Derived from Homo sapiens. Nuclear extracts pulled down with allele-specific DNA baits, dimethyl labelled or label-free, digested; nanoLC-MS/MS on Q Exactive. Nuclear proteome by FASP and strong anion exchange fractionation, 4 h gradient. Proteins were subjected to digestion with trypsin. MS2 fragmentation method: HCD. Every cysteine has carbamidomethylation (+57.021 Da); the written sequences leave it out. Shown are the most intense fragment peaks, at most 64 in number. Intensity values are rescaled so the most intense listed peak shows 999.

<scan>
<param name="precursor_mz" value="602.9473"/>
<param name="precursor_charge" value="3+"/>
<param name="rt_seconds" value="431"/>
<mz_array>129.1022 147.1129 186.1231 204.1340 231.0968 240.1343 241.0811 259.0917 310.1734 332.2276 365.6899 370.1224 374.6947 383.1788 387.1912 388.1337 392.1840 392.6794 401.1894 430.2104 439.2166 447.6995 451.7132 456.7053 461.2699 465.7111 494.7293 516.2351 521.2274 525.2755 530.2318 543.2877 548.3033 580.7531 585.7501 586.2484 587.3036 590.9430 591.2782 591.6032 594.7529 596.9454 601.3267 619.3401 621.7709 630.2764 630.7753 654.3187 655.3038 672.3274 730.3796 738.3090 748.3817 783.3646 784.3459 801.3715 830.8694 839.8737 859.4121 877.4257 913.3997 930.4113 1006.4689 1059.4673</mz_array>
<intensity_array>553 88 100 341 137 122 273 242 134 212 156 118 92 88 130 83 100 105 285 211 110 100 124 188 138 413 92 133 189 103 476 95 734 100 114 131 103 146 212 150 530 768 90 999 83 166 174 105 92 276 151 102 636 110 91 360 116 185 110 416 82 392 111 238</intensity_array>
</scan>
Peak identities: y1 (147.11); y2 (204.13); y3 (332.23); y4 (461.27); y5 (548.30); y6 (619.34); y6 2+ (310.17); y7 (748.38); y7 2+ (374.69); y8 (877.43); y8 2+ (439.22); y9 (1006.47); y14 2+ (839.87); b4 (543.29); b5 (672.33); b6 (801.37); b6 2+ (401.19); b7 (930.41); b7 2+ (465.71); b8 2+ (530.23); b9 2+ (594.75); b10 2+ (630.28); b12 2+ (738.31); b14 2+ (830.87); y1-H2O (129.10); y2-H2O (186.12); y6-H2O (601.33); y7-H2O 2+ (365.69); y8-H2O (859.41); y8-H2O 2+ (430.21); y9-H2O 2+ (494.73); b4-H2O (525.28); b5-H2O (654.32); b5-NH3 (655.30); b6-H2O (783.36); b6-NH3 (784.35); b6-H2O 2+ (392.18); b6-NH3 2+ (392.68); b7-H2O 2+ (456.71); b8-H2O 2+ (521.23); b9-H2O 2+ (585.75); prec-H2O 3+ (596.95); int EE-CO (231.10); int EE-H2O (241.08); int EE (259.09); int EEE-H2O (370.12); int EEE (388.13); b9-H2O 2+ isotope (586.25); b10 2+ isotope (630.78)
ID: KREEEEEEEASEKGK
Conf.: fairly high, 90%
Next best: n/a
Theoretical neutral mass: 1805.8279 Da | Mass error: -4.3 ppm | Share of listed intensity explained: 86% | Source protein: Pre-mRNA-splicing factor ATP-dependent RNA helicase DHX16 (DHX16, O60231) | Position in protein: 131-145 | Taxon: Homo sapiens | Stretches of unproven order: R2-E4